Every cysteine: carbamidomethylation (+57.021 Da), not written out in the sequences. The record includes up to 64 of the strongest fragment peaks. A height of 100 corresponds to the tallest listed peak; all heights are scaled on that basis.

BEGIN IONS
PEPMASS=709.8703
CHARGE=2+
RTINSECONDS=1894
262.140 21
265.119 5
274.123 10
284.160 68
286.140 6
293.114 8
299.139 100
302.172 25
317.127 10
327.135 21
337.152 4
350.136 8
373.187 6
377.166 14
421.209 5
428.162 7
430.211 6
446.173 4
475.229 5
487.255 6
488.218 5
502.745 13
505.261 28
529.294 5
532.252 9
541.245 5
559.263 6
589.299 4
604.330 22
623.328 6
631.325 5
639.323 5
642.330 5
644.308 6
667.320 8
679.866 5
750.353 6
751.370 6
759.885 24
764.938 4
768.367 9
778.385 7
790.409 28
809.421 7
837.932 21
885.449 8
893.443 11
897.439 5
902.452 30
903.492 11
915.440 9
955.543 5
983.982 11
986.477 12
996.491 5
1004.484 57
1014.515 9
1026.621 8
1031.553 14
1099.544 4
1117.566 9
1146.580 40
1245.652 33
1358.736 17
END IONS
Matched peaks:
284.160	b3-H2O+
302.172	b3+
475.229	y4+
487.255	LPEF internal
502.745	y9++
532.252	y5+
631.325	y6+
667.320	PEFVGH internal
778.385	y7+
986.477	y9-H2O+
1004.484	y9+
1117.566	y10+
What it could be:
1) STILPEFVGHTFA, 99%
Bonds covered: 6 of 12
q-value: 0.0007
Protein match: Small ribosomal subunit protein uS19 (rpsS, Q1D771)
Specificity: one end was not made by the enzyme
Residues the ladder does not order: S1-I3, P5-E6, H10-A13

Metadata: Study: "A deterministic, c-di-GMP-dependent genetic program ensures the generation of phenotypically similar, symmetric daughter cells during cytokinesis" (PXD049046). The material is from Myxococcus xanthus. Recorded for this sample: material: cells; treatment: biotin 100 µM and cephalexin 35 µg/ml; time: 4 h; medium: 1% CTT liquid medium; extract: streptavidin enrichment of biotinylated proteins, on-bead tryptic digest. Cleavage enzyme: trypsin. Which instrument and fragmentation? Orbitrap Exploris 480 and HCD.